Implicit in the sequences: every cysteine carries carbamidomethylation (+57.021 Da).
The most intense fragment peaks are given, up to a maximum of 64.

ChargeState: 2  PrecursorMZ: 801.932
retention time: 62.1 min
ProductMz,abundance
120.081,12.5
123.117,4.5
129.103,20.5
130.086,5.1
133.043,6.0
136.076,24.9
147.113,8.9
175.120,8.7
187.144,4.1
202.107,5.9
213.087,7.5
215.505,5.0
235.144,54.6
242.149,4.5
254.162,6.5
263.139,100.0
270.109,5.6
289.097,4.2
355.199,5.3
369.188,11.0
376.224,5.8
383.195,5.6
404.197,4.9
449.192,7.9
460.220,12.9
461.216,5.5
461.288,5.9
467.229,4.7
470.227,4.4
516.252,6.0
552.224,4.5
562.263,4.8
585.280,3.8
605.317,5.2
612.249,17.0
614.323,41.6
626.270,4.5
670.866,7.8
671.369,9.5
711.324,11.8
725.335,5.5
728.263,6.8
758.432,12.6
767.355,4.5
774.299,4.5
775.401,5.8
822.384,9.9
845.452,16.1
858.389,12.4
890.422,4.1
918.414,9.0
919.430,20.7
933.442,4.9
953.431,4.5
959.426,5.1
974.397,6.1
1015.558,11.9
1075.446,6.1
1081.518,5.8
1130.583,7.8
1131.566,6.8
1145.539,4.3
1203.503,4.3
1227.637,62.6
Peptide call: VYIPDGLSPAEWKK, 99%
Modified residues: none; Molecular formula: C76H115N17O21; Monoisotopic mass: 1601.8453 Da; Share of listed intensity explained: 55%; Backbone bonds with an ion: 6 of 13; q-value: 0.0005; From protein: MRPL25 domain-containing protein (Esi_0058_0050, D7G4S4); Residues: 44-57; Order not fixed by the main ion series: V1-Y2, G6-E11, W12-K13
Fragment assignments:
147.113	y1
461.288	y3
1015.558	y9
1130.583	y10
1227.637	y11
614.323	y11++
670.866	y12++
263.139	b2
376.224	b3
129.103	y1-H2O
130.086	y1-NH3
605.317	y11-H2O++
235.144	a2
213.087	internal PD
270.109	internal PDG
355.199	internal GLSP
383.195	internal IPDG
470.227	internal PDGLS
136.076	Y immonium
671.369	y12++ iso1

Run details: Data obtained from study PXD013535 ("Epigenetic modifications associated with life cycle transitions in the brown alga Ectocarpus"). organism=Ectocarpus siliculosus. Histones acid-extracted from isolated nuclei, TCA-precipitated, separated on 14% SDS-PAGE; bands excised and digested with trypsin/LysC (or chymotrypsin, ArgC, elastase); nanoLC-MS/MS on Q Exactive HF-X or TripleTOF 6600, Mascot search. Sample details: strain: Ec32; material: histones from isolated nuclei; extract: acid-extracted histones, SDS-PAGE gel band, protease digest. Enzymatic digestion was performed using trypsin. Instrument: Q Exactive HF-X; fragmentation: HCD.